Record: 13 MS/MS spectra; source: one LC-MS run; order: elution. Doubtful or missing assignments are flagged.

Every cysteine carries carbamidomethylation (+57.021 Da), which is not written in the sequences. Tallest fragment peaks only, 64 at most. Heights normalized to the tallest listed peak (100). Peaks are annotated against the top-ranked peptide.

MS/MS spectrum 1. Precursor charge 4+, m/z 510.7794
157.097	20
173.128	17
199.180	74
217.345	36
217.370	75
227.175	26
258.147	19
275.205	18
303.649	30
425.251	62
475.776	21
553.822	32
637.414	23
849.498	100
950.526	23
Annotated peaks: internal GV at 157.097 | a2 at 199.180 | b2 at 227.175 | internal GVT at 258.147 | y2 at 275.205 | y7^2 at 425.251 | y8^2 at 475.776 | y10^2 at 553.822 | y5 at 637.414 | y7 at 849.498 | y8 at 950.526
Top candidate: ILYGMNELGVTPDKPHKK
Reliability: 0.90
Molecular formula: C92H150N24O26S
Monoisotopic mass: 2039.0874 Da
Intensity explained: 73%

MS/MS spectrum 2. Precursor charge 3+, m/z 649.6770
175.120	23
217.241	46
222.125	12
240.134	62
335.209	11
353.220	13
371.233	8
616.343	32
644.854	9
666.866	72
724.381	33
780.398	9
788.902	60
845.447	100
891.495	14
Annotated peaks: y1 at 175.120 | b2-18 at 240.134 | b3-18 at 353.220 | b3 at 371.233 | y10^2 at 616.343 | y11^2 at 666.866 | y12^2 at 724.381 | y13-17^2 at 780.398 | y13^2 at 788.902 | y14^2 at 845.447 | y7 at 891.495
Top candidate: EKIEDTPSRPEYILTR
Reliability: 0.90
Molecular formula: C85H139N23O29
Monoisotopic mass: 1946.0109 Da
Intensity explained: 85%

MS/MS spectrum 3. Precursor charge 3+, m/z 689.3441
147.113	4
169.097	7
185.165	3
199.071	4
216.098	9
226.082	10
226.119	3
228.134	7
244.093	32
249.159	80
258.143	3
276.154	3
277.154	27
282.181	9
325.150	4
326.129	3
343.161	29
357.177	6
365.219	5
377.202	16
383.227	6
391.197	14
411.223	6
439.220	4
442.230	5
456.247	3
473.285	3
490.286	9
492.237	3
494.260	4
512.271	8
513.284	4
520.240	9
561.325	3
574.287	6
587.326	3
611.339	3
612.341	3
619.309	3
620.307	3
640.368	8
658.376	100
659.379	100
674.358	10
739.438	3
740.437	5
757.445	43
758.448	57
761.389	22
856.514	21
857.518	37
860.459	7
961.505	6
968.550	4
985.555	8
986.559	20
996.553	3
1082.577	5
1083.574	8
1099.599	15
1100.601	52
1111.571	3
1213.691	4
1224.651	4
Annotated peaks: y4 at 473.285 | y5 at 587.326 | y6 at 674.358 | y7 at 761.389 | y8 at 860.459 | y9 at 961.505
Top candidate: GSSPQASEITFTVSSNGQLR
Reliability: 0.90
Molecular formula: C86H140N26O33
Monoisotopic mass: 2065.0076 Da
Intensity explained: 5%
Likely interfering peptide: YLNEVVPALTEK/2 at m/z 688.38, with y1 at 147.113 | y2 at 276.154 | b2 at 277.154 | y3 at 377.202 | b3 at 391.197 | y4 at 490.286 | b4 at 520.240 | y5 at 561.325 | b5 at 619.309 | y6 at 658.376 | y7 at 757.445 | y8 at 856.514 | y9 at 985.555 | y10 at 1099.599 | b10 at 1100.601

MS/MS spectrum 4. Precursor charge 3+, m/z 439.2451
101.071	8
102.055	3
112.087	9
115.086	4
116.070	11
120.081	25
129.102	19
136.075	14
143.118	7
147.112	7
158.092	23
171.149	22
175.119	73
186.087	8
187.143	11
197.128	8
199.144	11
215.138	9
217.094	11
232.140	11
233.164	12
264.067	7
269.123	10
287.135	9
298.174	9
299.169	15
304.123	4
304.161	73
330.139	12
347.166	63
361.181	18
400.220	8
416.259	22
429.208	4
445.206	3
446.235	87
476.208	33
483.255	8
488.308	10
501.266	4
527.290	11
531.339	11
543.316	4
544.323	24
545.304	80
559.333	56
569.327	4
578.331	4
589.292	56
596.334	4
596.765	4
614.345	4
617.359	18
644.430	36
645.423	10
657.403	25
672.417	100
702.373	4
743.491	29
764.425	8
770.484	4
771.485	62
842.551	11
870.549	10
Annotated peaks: imm(E) at 102.055 | imm(R-17) at 112.087 | y1-17 at 158.092 | y1 at 175.119 | a2 at 187.143 | b2-18 at 197.128 | b2 at 215.138 | y2-17 at 287.135 | b3-18 at 298.174 | internal LNA at 299.169 | y2 at 304.161 | internal TLNA at 400.220 | y4 at 476.208 | b5 at 543.316 | y5 at 589.292 | b6-18 at 596.334 | b6 at 614.345 | y6 at 702.373
Top candidate: ITTLNAIIGDER
Reliability: 0.99
Molecular formula: C56H98N16O20
Monoisotopic mass: 1314.7143 Da
Intensity explained: 28%
Likely interfering peptide: LRFAALVVVGDR/3 at m/z 439.27, with y3 at 347.166 | y4 at 446.235 | y5 at 545.304 | b5 at 559.333 | b6 at 672.417 | b7 at 771.485 | b8 at 870.549

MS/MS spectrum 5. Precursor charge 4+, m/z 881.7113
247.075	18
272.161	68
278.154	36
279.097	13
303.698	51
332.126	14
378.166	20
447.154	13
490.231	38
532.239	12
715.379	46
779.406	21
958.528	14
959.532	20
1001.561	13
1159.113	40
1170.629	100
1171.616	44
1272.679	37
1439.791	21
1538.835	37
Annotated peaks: internal DM at 247.075 | b3 at 272.161 | y2 at 278.154 | internal YD at 279.097 | internal MAE at 332.126 | internal VYD at 378.166 | internal DMAE at 447.154 | y4 at 490.231 | b5-18 at 532.239 | y6 at 715.379 | y18^2 at 1001.561 | y21^2 at 1159.113 | y10 at 1170.629 | y23^2 at 1272.679 | y13 at 1439.791 | y14 at 1538.835
Top candidate: TAVYDMAEVNLSEVNIHVVGIVPEKTPKPDMK
Reliability: 0.90
Molecular formula: C156H255N39O49S2
Monoisotopic mass: 3522.8102 Da
Intensity explained: 78%

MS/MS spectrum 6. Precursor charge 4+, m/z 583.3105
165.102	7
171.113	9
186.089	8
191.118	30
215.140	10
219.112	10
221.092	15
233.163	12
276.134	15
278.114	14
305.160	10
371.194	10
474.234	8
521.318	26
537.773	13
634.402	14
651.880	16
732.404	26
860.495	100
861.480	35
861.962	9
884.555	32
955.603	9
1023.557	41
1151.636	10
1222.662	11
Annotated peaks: internal AF-28 at 191.118 | internal AF at 219.112 | b2 at 221.092 | internal GAF at 276.134 | b3 at 278.114 | internal ELQ at 371.194 | y4 at 521.318 | y5 at 634.402 | y7 at 860.495 | y8 at 1023.557
Top candidate: YGGAFLEELQAKYPELFARK
Reliability: 0.90
Molecular formula: C110H164N26O30
Monoisotopic mass: 2329.2107 Da
Intensity explained: 55%

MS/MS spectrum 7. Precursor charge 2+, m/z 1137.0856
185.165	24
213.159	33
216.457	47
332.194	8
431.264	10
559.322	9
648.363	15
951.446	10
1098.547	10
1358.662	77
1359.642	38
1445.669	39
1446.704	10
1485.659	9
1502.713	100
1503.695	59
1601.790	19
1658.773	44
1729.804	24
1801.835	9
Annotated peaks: a2 at 185.165 | b2 at 213.159 | internal IFA at 332.194 | internal VIFA at 431.264 | y6 at 648.363 | y10 at 1098.547 | y12 at 1358.662 | y13 at 1445.669 | y14-17 at 1485.659 | y14 at 1502.713 | y15 at 1601.790 | y16 at 1658.773
Top candidate: IVIFAAGVGSPYFSTDTTSALR
Reliability: 0.90
Molecular formula: C104H161N25O32
Monoisotopic mass: 2272.1739 Da
Intensity explained: 65%

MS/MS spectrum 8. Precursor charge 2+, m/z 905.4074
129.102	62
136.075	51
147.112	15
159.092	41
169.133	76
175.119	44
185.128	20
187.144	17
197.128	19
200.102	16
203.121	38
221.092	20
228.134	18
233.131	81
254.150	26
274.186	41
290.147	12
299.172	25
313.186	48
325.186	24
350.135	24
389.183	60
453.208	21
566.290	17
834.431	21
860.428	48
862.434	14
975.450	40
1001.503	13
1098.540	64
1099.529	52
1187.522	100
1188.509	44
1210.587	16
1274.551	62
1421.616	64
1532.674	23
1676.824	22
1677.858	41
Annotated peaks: imm(Y) at 136.075 | y1 at 175.119 | b2-64 at 197.128 | a2 at 233.131 | y2 at 290.147 | b3-64 at 325.186 | b3 at 389.183 | y3 at 453.208 | y4 at 566.290 | y6 at 860.428 | y7 at 975.450 | y9 at 1187.522 | y10 at 1274.551 | y11 at 1421.616 | y12-17 at 1532.674
Top candidate: M[Oxidation]IQFSPDDFFIYDR
Reliability: 0.99
Molecular formula: C84H116N18O25S
Monoisotopic mass: 1808.8080 Da
Intensity explained: 46%

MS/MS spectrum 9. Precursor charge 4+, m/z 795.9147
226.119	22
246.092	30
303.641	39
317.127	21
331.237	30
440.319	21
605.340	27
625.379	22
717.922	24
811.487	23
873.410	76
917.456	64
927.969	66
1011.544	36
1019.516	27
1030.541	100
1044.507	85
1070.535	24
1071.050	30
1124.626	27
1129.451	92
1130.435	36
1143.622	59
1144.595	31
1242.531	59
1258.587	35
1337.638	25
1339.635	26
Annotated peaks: b4 at 440.319 | y5 at 625.379 | y7 at 811.487 | y9 at 1011.544 | y18^2 at 1019.516 | b11 at 1044.507 | y10 at 1124.626 | b13 at 1258.587
Top candidate: KVVICGGGDSAVDWANALDKIAESVTLVHR
Reliability: 0.60

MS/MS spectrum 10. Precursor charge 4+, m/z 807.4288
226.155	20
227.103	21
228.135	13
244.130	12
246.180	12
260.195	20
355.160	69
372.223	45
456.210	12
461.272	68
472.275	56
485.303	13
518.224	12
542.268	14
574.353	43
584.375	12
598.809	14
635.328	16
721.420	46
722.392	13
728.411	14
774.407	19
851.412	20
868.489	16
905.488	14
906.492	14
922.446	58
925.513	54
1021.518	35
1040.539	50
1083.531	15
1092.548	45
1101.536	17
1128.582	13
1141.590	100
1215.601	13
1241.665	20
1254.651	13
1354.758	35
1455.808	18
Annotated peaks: internal PE at 227.103 | internal QV at 228.135 | internal KD at 244.130 | y2 at 246.180 | internal PEQ at 355.160 | b3 at 372.223 | internal TPEQ at 456.210 | y4 at 461.272 | b4 at 485.303 | internal PEQY at 518.224 | y5 at 574.353 | b5 at 584.375 | y6 at 721.420 | b13^2 at 728.411 | y7 at 868.489 | b16^2 at 905.488 | y8 at 925.513 | y9 at 1040.539 | y10 at 1141.590 | y11 at 1254.651 | b12 at 1354.758 | b13 at 1455.808
Top candidate: KKDIVVDGCLLITPEQYLTDGFFISQVK
Reliability: 0.99
Molecular formula: C148H236N34O44S
Monoisotopic mass: 3225.6995 Da
Intensity explained: 62%

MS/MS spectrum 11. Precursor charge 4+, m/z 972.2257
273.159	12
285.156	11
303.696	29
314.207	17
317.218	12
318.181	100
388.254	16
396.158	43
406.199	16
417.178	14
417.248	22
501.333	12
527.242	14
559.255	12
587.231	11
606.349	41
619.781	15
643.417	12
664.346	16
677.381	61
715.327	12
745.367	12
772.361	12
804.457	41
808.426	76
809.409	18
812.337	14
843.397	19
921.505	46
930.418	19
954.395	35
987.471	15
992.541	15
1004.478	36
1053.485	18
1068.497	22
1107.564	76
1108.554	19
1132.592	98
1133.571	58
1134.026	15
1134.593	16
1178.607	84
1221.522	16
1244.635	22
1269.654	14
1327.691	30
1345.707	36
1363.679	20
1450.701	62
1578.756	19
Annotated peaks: y3 at 317.218 | b3 at 318.181 | y4 at 388.254 | internal YLE at 406.199 | b4 at 417.248 | y5 at 501.333 | y7 at 643.417 | b12-18^2 at 664.346 | y9 at 921.505 | y17^2 at 930.418 | y19^2 at 1068.497 | y11 at 1132.592 | b11 at 1244.635 | y12 at 1269.654 | b12-18 at 1327.691 | b12 at 1345.707
Top candidate: AVFVLDEDNKITYLEYLDEMTNHPNYDAALAAVK
Reliability: 0.90
Molecular formula: C175H265N41O57S
Monoisotopic mass: 3884.8819 Da
Intensity explained: 33%
Likely interfering peptide: M[Oxidation]TFPGFDAAVNAVQSGQADALMAGTTVTK/3 at m/z 972.47, with b3 at 396.158 | y7 at 677.381 | y8 at 808.426 | b9 at 954.395 | y10 at 992.541 | y11 at 1107.564 | y12 at 1178.607 | y14 at 1363.679

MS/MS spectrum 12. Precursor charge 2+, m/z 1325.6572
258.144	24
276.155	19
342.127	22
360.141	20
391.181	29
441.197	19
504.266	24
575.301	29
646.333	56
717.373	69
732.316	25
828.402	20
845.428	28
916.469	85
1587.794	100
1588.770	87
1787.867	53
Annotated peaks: y2-18 at 258.144 | y2 at 276.155 | b3-18 at 342.127 | b3 at 360.141 | y3 at 391.181 | b4-18 at 441.197 | y4 at 504.266 | y5 at 575.301 | y6 at 646.333 | y7 at 717.373 | b7-18 at 732.316 | y8-17 at 828.402 | y8 at 845.428 | y9 at 916.469 | y15 at 1587.794 | y17 at 1787.867
Top candidate: EETVGSFITVTQEEALAQAAAIDEK
Reliability: 0.90
Molecular formula: C114H184N28O44
Monoisotopic mass: 2649.3021 Da
Intensity explained: 88%

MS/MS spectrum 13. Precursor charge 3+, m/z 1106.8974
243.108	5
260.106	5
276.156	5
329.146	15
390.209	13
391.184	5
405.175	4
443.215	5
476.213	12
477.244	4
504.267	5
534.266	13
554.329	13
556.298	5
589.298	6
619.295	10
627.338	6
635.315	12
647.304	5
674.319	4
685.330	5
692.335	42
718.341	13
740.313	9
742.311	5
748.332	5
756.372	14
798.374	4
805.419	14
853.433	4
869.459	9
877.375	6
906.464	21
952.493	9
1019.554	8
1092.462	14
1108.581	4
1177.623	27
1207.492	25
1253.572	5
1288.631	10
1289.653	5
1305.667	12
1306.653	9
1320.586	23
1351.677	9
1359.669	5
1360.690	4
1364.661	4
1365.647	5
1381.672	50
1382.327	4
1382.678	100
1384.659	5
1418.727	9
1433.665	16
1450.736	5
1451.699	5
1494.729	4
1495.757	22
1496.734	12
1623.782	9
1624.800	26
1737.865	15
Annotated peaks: y3 at 390.209 | y4 at 477.244 | y5 at 534.266 | b5 at 554.329 | y6 at 635.315 | y7-18 at 674.319 | y7 at 692.335 | y8 at 805.419 | b8 at 853.433 | y9 at 906.464 | b9 at 952.493 | y10 at 1019.554 | y12 at 1177.623 | y13-17 at 1288.631 | y13 at 1305.667 | b14 at 1351.677 | b15 at 1450.736
Top candidate: VLVNQPDSVGGIGDVYTDALQASLTLGTGSWGK
Reliability: 0.90
Molecular formula: C146H232N38O50
Monoisotopic mass: 3317.6780 Da
Intensity explained: 29%
Likely interfering peptide: LAEELAELEQNEAGMMQLLDSQEEDLDEK/3 at m/z 1107.51, with y2 at 276.156 | b4 at 443.215 | y4 at 504.267 | b5 at 556.298 | y5 at 619.295 | y6 at 748.332 | b7 at 756.372 | b8 at 869.459 | y7 at 877.375 | y9 at 1092.462 | y10 at 1207.492 | y12 at 1433.665

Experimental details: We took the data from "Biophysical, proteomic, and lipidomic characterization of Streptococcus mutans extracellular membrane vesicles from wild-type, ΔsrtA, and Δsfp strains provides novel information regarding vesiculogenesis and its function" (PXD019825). The material is from Streptococcus mutans serotype C. Recorded for this sample: material: cytoplasmic membrane; medium: Terleckyj defined medium; genotype: srtA deletion. The protein sample was treated with trypsin for digestion. For these measurements the instrument was Q Exactive HF.